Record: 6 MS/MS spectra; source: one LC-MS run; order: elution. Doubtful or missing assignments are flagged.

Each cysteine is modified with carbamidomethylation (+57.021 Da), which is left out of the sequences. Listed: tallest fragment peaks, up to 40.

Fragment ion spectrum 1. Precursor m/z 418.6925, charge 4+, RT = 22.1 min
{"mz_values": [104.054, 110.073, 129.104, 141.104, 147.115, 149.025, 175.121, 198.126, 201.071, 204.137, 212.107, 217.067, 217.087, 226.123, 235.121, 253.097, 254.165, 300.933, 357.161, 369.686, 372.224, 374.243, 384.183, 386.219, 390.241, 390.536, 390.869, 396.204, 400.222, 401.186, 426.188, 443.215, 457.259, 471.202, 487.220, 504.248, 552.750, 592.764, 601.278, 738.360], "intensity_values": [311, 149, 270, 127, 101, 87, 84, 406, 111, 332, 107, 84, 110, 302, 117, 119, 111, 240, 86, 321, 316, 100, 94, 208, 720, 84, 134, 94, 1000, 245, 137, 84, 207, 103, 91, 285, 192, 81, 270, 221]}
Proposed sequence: GS(-h2o)VMNPNDHPHGGGEGK
Assignment confidence: moderate, 80%
Runners-up: nothing close
Marked peaks: 147.115 (y_1 +K); 204.137 (y_2 +G); 504.248 (y_6); 738.360 (y_8 +PH); 369.686 (y_8^2+); 552.750 (y_11^2+ +NDH); 601.278 (y_12^2+ +P); 401.186 (y_12^3+); 226.123 (b_3 +GS(-h2o)V); 357.161 (b_4 +M); 471.202 (b_5 +N); 129.104 (y_1-18); 487.220 (y_6-17); 592.764 (y_12-17^2+); 198.126 (a_3); 443.215 (a_5); 212.107 (internal-NP); 235.121 (internal-HP); 253.097 (internal-DH); 104.054 (M immonium); 110.073 (H immonium)

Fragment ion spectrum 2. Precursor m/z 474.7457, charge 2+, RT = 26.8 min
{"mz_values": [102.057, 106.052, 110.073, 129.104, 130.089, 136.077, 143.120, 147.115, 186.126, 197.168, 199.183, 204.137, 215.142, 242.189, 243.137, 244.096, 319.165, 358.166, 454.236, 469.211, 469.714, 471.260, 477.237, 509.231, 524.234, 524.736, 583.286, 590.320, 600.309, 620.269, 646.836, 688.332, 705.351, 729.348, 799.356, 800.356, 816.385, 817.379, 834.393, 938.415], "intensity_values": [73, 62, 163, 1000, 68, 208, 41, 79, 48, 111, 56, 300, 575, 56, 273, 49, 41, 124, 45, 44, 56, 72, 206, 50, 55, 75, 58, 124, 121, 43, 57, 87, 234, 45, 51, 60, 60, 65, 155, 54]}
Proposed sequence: IEDIKNES picked at isotope +1
Assignment confidence: very strong, 99%
Runners-up: nothing close
Theoretical neutral mass: 946.4607 Da
Protein's organism: Carnobacterium divergens
Order not shown by the fragments: K5-E7
Marked peaks: 106.052 (y_1 +S); 477.237 (y_4 +KNE); 590.320 (y_5 +I); 705.351 (y_6 +D); 834.393 (y_7 +E); 243.137 (b_2 +IE); 358.166 (b_3 +D); 688.332 (y_6-17); 816.385 (y_7-18); 817.379 (y_7-17); 215.142 (a_2); 471.260 (internal-DIKN); 102.057 (E immonium)

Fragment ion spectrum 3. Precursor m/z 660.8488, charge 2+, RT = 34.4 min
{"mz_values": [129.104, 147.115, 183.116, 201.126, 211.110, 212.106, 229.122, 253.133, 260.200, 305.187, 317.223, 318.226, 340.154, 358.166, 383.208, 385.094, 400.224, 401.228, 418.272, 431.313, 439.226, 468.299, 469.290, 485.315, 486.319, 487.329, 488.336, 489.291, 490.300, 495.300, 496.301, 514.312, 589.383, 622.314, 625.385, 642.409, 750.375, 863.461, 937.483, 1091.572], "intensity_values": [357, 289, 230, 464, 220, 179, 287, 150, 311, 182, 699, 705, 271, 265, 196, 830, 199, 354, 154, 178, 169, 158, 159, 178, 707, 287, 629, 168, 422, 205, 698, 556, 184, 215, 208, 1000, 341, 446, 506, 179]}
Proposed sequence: EVEVIQESSTAK picked at isotope +1
Assignment confidence: very strong, 99%
Runners-up: nothing close
Theoretical neutral mass: 1318.6616 Da
Protein's organism: Carnobacterium maltaromaticum
Order not shown by the fragments: E1-V2, E7-A11
Marked peaks: 147.115 (y_1 +K); 622.314 (y_6); 750.375 (y_7 +Q); 863.461 (y_8 +I); 1091.572 (y_10 +EV); 229.122 (b_2 +EV); 358.166 (b_3 +E); 129.104 (y_1-18); 211.110 (b_2-18); 340.154 (b_3-18); 439.226 (b_4-18); 201.126 (a_2)

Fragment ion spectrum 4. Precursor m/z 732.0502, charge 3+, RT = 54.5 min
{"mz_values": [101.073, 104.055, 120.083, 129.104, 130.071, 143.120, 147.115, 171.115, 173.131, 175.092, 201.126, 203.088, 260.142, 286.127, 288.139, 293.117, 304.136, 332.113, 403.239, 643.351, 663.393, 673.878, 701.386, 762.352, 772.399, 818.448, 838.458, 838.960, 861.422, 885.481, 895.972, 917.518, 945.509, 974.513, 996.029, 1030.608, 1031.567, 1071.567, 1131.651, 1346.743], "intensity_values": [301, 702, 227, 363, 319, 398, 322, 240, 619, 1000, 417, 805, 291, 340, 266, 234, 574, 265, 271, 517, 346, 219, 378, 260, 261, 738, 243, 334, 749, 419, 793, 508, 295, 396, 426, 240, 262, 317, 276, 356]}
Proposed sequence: MATVDSEISQTLVSLNDKNK picked at isotope +1
Assignment confidence: very strong, 99%
Runners-up: nothing close
Theoretical neutral mass: 2192.0995 Da
Protein's organism: Carnobacterium maltaromaticum
Order not shown by the fragments: M1-A2, S6-I8, S9-Q10, S14-N19
Marked peaks: 147.115 (y_1 +K); 818.448 (y_7); 917.518 (y_8 +V); 1030.608 (y_9 +L); 1131.651 (y_10 +T); 1346.743 (y_12 +SQ); 673.878 (y_12^2+); 838.458 (y_15^2+ +SEI); 895.972 (y_16^2+ +D); 945.509 (y_17^2+ +V); 996.029 (y_18^2+ +T); 203.088 (b_2 +MA); 304.136 (b_3 +T); 129.104 (y_1-18); 286.127 (b_3-18); 175.092 (a_2); 173.131 (internal-TV-28); 201.126 (internal-TV); 332.113 (internal-DSE); 101.073 (Q immonium); 104.055 (M immonium); 838.960 (y_15^2+ isotope)

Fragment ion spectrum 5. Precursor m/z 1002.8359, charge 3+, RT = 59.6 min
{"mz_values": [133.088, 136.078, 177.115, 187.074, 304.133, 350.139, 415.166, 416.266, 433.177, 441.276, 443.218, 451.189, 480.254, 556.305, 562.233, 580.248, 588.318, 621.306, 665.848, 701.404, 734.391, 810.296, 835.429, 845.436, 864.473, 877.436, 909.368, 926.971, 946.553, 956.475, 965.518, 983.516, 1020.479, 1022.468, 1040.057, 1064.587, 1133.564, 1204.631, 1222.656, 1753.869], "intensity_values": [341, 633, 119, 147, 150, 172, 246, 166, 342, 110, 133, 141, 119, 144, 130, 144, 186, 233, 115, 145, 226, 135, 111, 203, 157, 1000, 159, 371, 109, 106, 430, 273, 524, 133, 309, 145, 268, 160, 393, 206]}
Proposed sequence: EGYTFDDVLLVPAESHVLPNDVDM(ox)SVK picked at isotope +1
Assignment confidence: strong, 90%
Runners-up: nothing close
Theoretical neutral mass: 3004.4376 Da
Protein's organism: Carnobacterium maltaromaticum
Order not shown by the fragments: E1-G2, D6-V8, P12-V17, P19-D23, M24-K27
Marked peaks: 480.254 (y_4); 1020.479 (y_9); 1133.564 (y_10 +L); 1753.869 (y_16); 877.436 (y_16^2+); 926.971 (y_17^2+ +V); 983.516 (y_18^2+ +L); 1040.057 (y_19^2+ +L); 1204.631 (y_22^2+ +DDV); 187.074 (b_2 +EG); 350.139 (b_3 +Y); 451.189 (b_4 +T); 956.475 (y_9-64); 845.436 (y_16-64^2+); 433.177 (b_4-18); 580.248 (b_5-18); 909.368 (b_8-18); 1022.468 (b_9-18); 441.276 (internal-DVLL); 443.218 (internal-DDVL); 621.306 (internal-PAESHV); 136.078 (Y immonium)

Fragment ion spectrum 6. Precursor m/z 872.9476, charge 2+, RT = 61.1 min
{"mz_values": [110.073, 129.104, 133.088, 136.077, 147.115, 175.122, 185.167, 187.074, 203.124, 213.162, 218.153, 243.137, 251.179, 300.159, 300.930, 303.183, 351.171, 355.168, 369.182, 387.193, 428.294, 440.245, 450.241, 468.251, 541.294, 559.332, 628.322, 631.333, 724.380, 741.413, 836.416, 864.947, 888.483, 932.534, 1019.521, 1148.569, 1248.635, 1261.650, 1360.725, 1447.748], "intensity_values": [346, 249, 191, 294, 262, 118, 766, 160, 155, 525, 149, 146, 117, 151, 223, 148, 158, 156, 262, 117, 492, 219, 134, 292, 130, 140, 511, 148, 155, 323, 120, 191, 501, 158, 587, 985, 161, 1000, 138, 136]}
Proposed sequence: EGLS(-h2o)VLEM(ox)FISTHGAR
Assignment confidence: moderate, 75%
Runners-up: EGLSVLE(-h2o)M(ox)FISTHGAR (very weak, 10%)
Same sequence; the site is what is uncertain.
Protein's organism: Carnobacterium maltaromaticum
Marked peaks for the leading candidate: 175.122 (y_1 +R); 303.183 (y_3 +GA); 440.245 (y_4 +H); 541.294 (y_5 +T); 628.322 (y_6 +S); 741.413 (y_7 +I); 888.483 (y_8 +F); 187.074 (b_2 +EG); 300.159 (b_3 +L); 369.182 (b_4 +S(-h2o)); 468.251 (b_5 +V); 724.380 (y_7-17); 351.171 (b_4-18); 450.241 (b_5-18); 110.073 (H immonium)

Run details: Experimental condition: material: bacterial cells; medium: meat simulation medium; time: exponential growth phase. Digestion: trypsin. Spectra were acquired by HCD fragmentation; the instrument was Q Exactive HF-X.